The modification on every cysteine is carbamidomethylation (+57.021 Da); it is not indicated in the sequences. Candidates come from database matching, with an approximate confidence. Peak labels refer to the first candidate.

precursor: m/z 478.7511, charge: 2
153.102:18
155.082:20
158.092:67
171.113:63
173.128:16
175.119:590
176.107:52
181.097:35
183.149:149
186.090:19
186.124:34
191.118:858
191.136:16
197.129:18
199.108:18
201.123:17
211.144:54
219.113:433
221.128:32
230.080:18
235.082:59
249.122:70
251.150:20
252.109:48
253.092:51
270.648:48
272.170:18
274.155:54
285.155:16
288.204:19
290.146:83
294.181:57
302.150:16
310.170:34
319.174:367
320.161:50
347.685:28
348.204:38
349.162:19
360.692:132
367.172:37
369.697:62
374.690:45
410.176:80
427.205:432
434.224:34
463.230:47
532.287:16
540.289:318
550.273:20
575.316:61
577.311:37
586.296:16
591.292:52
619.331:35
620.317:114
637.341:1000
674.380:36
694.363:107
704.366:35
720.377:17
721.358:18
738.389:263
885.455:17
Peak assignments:
175.12: y1
290.15: y2
427.21: y3
540.29: y4
270.65: y4^2+
637.34: y5
319.17: y5^2+
738.39: y6
369.70: y6^2+
885.46: y7
219.11: b2
320.16: b3
158.09: y1-17
410.18: y3-17
619.33: y5-18
620.32: y5-17
310.17: y5-18^2+
720.38: y6-18
721.36: y6-17
360.69: y6-18^2+
434.22: y7-18^2+
302.15: b3-18
191.12: a2
171.11: int. TP-28
181.10: int. TP-18
183.15: int. PL-28
199.11: int. TP
211.14: int. PL
221.13: int. FT-28
249.12: int. FT
251.15: int. LH
253.09: int. HD
348.20: int. PLH
463.23: int. PLHD
Putative peptide: AFTPLHDR (very strong)
Molecular formula: C43H65N13O12 | Theoretical neutral mass: 955.4876 Da | Error: +0.1 ppm | Intensity explained: 85% | Backbone bonds with an ion: 7 of 7 | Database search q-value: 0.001 | Measured neutral mass: 955.488 Da | Order not fixed by the main ion series: none

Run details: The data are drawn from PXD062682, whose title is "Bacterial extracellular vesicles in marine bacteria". Seawater (~6 m) pre-filtered at 3 µm; cells collected on 0.22 µm filters; filtrate concentrated by tangential flow filtration (100 kDa), BEVs purified on an iodixanol gradient; proteins TCA-precipitated, reduced, alkylated, trypsin-digested; label-free LC-MS/MS on Q Exactive. Sample details: organism: marine metagenome; setting: surface seawater, about 6 m depth, South Pacific Ocean. Enzyme used for proteolysis: trypsin. Acquisition details: instrument Q Exactive HF, fragmentation HCD.